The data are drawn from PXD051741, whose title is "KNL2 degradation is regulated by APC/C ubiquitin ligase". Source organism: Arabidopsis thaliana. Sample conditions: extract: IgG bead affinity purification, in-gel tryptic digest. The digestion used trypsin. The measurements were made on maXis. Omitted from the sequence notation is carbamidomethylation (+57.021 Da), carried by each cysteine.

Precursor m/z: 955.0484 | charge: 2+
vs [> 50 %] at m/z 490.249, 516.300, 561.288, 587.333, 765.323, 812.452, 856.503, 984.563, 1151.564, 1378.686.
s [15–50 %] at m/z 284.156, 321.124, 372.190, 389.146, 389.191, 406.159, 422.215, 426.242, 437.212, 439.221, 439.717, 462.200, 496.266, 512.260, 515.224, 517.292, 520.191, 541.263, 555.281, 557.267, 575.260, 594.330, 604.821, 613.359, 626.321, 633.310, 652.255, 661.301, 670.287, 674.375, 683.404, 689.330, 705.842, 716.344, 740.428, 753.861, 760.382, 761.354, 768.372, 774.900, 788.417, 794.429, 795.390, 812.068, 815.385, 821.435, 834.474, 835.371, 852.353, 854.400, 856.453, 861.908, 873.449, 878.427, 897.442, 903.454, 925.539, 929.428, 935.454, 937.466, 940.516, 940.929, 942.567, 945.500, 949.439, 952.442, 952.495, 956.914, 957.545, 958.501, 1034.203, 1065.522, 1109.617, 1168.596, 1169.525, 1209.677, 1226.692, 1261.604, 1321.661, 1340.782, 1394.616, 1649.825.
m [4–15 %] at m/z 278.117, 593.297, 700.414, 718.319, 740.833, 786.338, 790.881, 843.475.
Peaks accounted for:
- y9, 984.563
- y5, 587.333
- y8, 856.503
- b7, 812.452
- y4, 516.300
- y11, 1226.692
- b8, 925.539
- b11, 1209.677
- y15++, 834.474
- b6, 683.404
- b7-H2O, 794.429
- y6, 700.414
Peptide matches:
1) IQQSLLEIQGVIAPLMR: 99%
Mods: none
Formula: C85H149N23O24S
Monoisotopic mass: 1908.0867 Da
Error: -2.3 ppm
Bond coverage: 8 of 16